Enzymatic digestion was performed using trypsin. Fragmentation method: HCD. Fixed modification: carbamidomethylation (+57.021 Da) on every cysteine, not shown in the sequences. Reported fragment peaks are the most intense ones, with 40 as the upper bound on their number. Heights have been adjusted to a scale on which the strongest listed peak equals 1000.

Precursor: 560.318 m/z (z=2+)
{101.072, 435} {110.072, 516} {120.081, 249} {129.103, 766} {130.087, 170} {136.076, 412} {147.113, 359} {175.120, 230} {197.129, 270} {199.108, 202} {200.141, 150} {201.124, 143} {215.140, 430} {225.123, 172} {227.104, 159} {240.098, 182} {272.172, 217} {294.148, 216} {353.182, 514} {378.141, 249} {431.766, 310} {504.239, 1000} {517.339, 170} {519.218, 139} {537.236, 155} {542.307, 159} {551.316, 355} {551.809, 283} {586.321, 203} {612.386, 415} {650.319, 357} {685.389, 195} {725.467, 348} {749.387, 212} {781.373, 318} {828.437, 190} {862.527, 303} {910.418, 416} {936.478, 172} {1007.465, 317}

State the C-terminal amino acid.
Arginine, written R.

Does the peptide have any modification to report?
None to report.

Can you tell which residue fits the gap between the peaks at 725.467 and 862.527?
It works out to 137.060, which fits histidine (H) (residue mass 137.059).

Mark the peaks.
{"immonium H": 110.072, "a1": 101.072, "y5": 612.386, "p-H2O++": 551.316, "y6": 725.467, "y7++": 431.766, "y7": 862.527, "p-NH3++": 551.809, "b3-NH3": 378.141, "y1": 175.120, "y2": 272.172, "b2-H2O": 240.098}

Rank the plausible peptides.
QEHLNLLPR (almost certain)

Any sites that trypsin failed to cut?
None were missed.

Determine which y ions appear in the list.
y1, y2, y5, y6 and y7.

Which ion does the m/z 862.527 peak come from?
The peak at m/z 862.527 is the ion y7, which here means the last 7 residues (HLNLLPR), charge 1+.